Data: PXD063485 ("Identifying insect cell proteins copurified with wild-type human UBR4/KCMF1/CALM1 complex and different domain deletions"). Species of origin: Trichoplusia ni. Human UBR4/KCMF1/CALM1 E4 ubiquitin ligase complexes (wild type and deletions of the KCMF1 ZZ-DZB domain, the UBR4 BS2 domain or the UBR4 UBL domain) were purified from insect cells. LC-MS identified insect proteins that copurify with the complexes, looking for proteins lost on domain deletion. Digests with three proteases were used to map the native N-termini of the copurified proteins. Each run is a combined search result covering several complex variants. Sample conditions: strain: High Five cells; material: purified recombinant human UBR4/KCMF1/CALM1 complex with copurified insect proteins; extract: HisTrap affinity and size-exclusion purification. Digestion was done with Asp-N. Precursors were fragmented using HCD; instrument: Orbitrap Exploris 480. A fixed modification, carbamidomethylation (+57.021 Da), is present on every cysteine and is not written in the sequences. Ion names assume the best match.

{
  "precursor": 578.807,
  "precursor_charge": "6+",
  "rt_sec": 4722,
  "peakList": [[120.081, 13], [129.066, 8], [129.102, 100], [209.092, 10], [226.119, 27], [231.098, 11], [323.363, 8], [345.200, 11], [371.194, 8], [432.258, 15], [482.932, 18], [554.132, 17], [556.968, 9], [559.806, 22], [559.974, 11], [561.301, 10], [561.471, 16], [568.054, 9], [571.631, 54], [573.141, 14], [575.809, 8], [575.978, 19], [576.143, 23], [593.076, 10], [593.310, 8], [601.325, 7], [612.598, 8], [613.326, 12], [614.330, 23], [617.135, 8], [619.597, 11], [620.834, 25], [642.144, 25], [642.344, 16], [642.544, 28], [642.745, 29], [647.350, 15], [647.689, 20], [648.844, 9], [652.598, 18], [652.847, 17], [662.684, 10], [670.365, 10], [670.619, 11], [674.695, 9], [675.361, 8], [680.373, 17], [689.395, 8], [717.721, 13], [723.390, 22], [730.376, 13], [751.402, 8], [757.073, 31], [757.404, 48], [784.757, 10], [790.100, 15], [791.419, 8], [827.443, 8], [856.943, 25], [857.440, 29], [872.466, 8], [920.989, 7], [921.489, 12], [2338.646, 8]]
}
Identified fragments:
226.12  b2-H2O
345.20  y5^2
371.19  int IEQ
432.26  y3
482.93  y11^3
561.30  y4
571.63  y13^3
575.81  parent-H2O^6
575.98  parent-NH3^6
576.14  parent-NH3^6 isotope
614.33  y14^3
647.35  y15^3
647.69  y15^3 isotope
674.70  b17^3
680.37  y16^3
689.40  y5
723.39  y17^3
730.38  b6
757.07  y18^3
757.40  y18^3 isotope
790.10  y19^3
856.94  y13^2
857.44  y13^2 isotope
920.99  y14^2
921.49  y14^2 isotope
Match: DKQETKIEQVTEVVKHEERMVIEKEKRE 0.90
Modifications: none
Elemental formula: C147H251N43O51S
Explained intensity: 46%
Bonds covered: 12 of 27
Species: Trichoplusia ni
Order not fixed by the main ion series: D1-K6, I7-Q9, H16-E17, E18-E23, K26-E28